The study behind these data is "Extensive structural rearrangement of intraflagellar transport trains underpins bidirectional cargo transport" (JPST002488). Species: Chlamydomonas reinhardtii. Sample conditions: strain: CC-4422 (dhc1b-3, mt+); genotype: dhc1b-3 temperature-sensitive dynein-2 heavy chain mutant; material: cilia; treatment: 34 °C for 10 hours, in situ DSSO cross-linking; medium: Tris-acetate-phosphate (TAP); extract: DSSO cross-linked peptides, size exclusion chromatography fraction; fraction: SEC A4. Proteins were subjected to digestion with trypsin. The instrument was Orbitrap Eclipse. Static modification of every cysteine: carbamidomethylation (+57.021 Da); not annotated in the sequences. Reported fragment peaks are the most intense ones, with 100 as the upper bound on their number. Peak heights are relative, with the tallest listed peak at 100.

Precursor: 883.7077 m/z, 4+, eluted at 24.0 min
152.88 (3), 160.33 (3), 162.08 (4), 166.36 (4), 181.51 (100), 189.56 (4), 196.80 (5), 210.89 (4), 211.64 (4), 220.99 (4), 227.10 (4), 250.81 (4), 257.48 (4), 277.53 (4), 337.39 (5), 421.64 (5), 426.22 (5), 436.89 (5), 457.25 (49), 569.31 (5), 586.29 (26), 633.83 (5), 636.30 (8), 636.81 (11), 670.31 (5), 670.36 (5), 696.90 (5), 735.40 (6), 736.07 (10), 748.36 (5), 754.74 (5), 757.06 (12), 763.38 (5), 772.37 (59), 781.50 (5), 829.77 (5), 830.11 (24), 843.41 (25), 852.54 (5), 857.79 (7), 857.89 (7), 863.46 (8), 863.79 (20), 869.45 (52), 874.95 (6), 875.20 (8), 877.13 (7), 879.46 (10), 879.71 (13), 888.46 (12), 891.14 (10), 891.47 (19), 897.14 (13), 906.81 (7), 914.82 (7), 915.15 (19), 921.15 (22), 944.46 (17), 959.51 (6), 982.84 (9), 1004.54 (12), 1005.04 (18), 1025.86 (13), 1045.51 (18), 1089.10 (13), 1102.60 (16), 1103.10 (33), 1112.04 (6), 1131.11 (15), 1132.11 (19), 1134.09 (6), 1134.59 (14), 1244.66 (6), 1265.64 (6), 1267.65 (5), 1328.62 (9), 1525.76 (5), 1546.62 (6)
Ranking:
#1 QAGRLDLDPGLEPHLRPAAPVGPETTAWEPAGGR | 90%
Mods: none | Molecular formula: C155H243N47O48 | Theoretical neutral mass: 3530.8019 Da | Mass error: -0.0 ppm | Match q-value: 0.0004 | Source protein: Adhesin domain-containing protein (CHLRE_11g476950v5, A0A2K3D8F2) | Residues: 469-502 | Organism: Chlamydomonas reinhardtii | Measured neutral mass: 3530.802 Da | Residues the ladder does not order: Q1-D8, P9-E12, P13-A19, P20-V21, P23-E24, P30-R34
Annotated peaks:
ion	m/z
int(EP)	227.10
b8-H2O^2	426.22
y5	457.25
y6	586.29
y12^2	636.30
y12^2 13C	636.81
b21^3	735.40
y7	772.37
b24^3	829.77
y8	843.41
b25^3	863.46
b25^3 13C	863.79
b8	869.45
prec-NH3^4	879.46
prec-NH3^4 13C	879.71
y26^3	888.46
b26^3	897.14
y9	944.46
b28^3	982.84
b19^2	1004.54
b19^2 13C	1005.04
b29^3	1025.86
y10	1045.51
b21^2	1102.60
b21^2 13C	1103.10
b22^2	1131.11
y22^2	1134.09
y22^2 13C	1134.59
b12	1265.64
y13	1328.62